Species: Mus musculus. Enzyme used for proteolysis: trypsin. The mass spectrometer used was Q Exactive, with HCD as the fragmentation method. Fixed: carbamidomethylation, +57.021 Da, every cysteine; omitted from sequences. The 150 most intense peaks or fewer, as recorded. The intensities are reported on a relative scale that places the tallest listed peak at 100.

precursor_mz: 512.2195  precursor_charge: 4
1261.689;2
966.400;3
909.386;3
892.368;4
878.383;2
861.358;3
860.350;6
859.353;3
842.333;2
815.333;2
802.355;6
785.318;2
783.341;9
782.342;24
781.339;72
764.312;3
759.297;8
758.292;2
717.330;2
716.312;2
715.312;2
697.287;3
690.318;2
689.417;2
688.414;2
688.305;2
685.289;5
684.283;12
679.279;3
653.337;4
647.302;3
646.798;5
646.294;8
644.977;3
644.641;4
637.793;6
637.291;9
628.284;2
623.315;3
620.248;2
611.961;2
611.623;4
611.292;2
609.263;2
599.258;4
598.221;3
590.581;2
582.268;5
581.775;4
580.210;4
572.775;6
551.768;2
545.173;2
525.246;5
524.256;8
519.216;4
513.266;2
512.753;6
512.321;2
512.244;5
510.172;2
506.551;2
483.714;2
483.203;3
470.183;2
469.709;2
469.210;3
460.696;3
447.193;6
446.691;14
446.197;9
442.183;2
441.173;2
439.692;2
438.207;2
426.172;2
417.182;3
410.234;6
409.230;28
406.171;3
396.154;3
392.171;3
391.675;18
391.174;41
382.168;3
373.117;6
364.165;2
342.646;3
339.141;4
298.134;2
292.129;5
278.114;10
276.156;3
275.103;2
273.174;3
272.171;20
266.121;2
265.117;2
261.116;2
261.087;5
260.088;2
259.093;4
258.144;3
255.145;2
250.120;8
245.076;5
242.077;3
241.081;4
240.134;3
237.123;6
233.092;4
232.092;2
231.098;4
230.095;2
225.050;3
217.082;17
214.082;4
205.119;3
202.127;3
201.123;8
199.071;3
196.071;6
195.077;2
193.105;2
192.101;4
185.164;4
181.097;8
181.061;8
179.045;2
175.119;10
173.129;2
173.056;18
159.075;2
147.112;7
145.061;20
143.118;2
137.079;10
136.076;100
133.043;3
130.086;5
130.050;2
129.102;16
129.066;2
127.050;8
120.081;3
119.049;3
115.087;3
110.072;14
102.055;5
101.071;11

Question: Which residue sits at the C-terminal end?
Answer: It is arginine (R).

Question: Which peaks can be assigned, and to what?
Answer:
101.071  immonium Q
110.072  immonium H
133.043  immonium C(cam)
136.076  immonium Y
137.079  immonium Y isotope
145.061  a2
173.056  b2
175.119  y1
205.119  y3^2
232.092  a3
242.077  b3-H2O
250.120  internal-YN-CO
255.145  y2-NH3
260.088  b3
261.116  y6^3
272.171  y2
273.174  y2 isotope
278.114  internal-YN
292.129  internal-YQ
339.141  internal-SNH
342.646  y5^2
373.117  internal-PCD
382.168  y6-H2O^2
391.174  y6^2
391.675  y6^2 isotope
406.171  internal-NYQ
409.230  y3
410.234  y3 isotope
426.172  internal-SSNH
438.207  internal-SNHV
441.173  internal-YNY
446.197  y7-H2O^2
446.691  y7-NH3^2
447.193  y7-NH3^2 isotope
510.172  internal-PCDH
524.256  y4
580.210  b6-H2O
598.221  b6
679.279  b7-H2O
684.283  y5
685.289  y5 isotope
697.287  b7
764.312  y6-NH3
781.339  y6
782.342  y6 isotope
783.341  y6 2nd isotope
842.333  b8-H2O
860.350  b8
861.358  b8 isotope
892.368  y7-NH3
909.386  y7

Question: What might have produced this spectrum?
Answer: {"DGSSNHVYNYQPCDHPR": 0.99}